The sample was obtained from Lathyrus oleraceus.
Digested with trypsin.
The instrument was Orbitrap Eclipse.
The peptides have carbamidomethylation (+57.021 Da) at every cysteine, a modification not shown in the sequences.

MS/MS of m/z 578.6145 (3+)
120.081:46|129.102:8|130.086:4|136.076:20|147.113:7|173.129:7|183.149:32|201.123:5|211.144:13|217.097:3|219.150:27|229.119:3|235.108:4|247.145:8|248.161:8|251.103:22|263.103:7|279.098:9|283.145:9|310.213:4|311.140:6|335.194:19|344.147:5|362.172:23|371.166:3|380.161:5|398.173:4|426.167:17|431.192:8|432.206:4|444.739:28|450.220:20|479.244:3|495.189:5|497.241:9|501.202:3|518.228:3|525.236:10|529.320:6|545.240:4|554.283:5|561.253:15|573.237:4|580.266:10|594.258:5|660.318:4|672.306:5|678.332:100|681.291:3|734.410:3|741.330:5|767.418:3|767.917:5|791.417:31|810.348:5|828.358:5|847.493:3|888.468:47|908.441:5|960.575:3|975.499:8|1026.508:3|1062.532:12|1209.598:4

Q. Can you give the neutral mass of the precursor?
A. 1732.822 Da, which is the difference m/z − 1.00728 multiplied by 3.

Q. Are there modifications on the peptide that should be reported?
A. No, none.

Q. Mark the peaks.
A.
| m/z | ion |
|---|---|
| 147.113 | y1 |
| 248.161 | y2 |
| 335.194 | y3 |
| 450.220 | y4 |
| 678.332 | y6 |
| 791.417 | y7 |
| 888.468 | y8 |
| 444.739 | y8^2 |
| 975.499 | y9 |
| 1062.532 | y10 |
| 1209.598 | y11 |
| 247.145 | b2 |
| 362.172 | b3 |
| 525.236 | b4 |
| 672.306 | b5 |
| 129.102 | y1-H2O |
| 130.086 | y1-NH3 |
| 432.206 | y4-H2O |
| 561.253 | y5-H2O |
| 660.318 | y6-H2O |
| 479.244 | y9-H2O^2 |
| 741.330 | b6-H2O |
| 828.358 | b7-H2O |
| 219.150 | a2 |
| 497.241 | a4 |
| 183.149 | internal PI-CO |
| 201.123 | internal VE-CO |
| 211.144 | internal PI |
| 217.097 | internal FS-H2O |
| 229.119 | internal VE |
| 235.108 | internal FS |
| 251.103 | internal DY-CO |
| 263.103 | internal FD |
| 279.098 | internal DY |
| 283.145 | internal YF-CO |
| 310.213 | internal PIV |
| 311.140 | internal YF |
| 344.147 | internal VED |
| 380.161 | internal YFS-H2O |
| 398.173 | internal YFS |
| 426.167 | internal FDY |
| 554.283 | internal PIVED |
| 573.237 | internal FDYF |
| 120.081 | immonium F |
| 136.076 | immonium Y |

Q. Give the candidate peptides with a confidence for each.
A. VFDYFSSPIVEDSTK
Confidence: very strong

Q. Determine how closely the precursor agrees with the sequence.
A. Theoretical m/z 578.6138; mass error +1.2 ppm.

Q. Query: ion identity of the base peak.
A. m/z 678.332 is assigned as y6, that is, the last 6 residues (VEDSTK), charge 1+.

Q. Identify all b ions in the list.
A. b2, b3, b4 and b5.

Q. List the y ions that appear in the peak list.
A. y1, y2, y3, y4, y6, y7, y8, y9, y10 and y11.